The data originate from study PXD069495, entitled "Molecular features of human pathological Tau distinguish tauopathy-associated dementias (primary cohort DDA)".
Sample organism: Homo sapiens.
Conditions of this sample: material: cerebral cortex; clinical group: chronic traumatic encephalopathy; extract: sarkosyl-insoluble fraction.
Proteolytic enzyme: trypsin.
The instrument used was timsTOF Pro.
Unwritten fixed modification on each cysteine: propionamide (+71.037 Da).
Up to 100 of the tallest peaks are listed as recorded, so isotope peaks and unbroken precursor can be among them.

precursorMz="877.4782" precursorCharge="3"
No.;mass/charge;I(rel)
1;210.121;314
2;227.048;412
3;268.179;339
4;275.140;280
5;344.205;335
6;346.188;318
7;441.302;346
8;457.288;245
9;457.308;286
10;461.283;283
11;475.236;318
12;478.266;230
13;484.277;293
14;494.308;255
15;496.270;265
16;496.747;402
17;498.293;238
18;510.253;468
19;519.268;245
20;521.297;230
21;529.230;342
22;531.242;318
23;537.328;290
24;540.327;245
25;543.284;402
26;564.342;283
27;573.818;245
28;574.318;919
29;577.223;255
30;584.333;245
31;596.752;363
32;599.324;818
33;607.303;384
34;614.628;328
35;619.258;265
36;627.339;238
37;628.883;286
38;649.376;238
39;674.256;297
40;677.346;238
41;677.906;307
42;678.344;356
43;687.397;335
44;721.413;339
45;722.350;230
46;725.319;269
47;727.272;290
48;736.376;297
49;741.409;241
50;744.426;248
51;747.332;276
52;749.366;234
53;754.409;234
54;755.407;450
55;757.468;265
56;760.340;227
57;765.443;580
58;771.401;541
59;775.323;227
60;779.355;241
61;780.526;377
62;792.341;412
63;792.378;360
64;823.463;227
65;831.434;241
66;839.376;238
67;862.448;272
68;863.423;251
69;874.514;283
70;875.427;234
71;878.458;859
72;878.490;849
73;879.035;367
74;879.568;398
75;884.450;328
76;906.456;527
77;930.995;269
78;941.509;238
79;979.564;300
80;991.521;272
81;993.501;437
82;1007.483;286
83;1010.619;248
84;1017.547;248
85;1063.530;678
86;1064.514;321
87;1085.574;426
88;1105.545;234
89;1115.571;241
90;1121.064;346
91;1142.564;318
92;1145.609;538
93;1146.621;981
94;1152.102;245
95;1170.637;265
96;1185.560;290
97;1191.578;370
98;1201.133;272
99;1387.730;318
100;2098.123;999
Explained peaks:
* 519.268 = y4
* 677.346 = y6
* 792.378 = y7
* 496.747 = y9^2+
* 1063.530 = y10
* 1191.578 = y12
* 879.568 = b8
Candidate: MIILPLVVCSLVSGAASLDASCLGR
Probability: 0.90
PTMs: only the fixed ones | Elemental formula: C114H200N30O34S3 | Precursor mass error: +4.6 ppm | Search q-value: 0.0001 | Protein's organism: Homo sapiens | Neutral mass: 2629.413 Da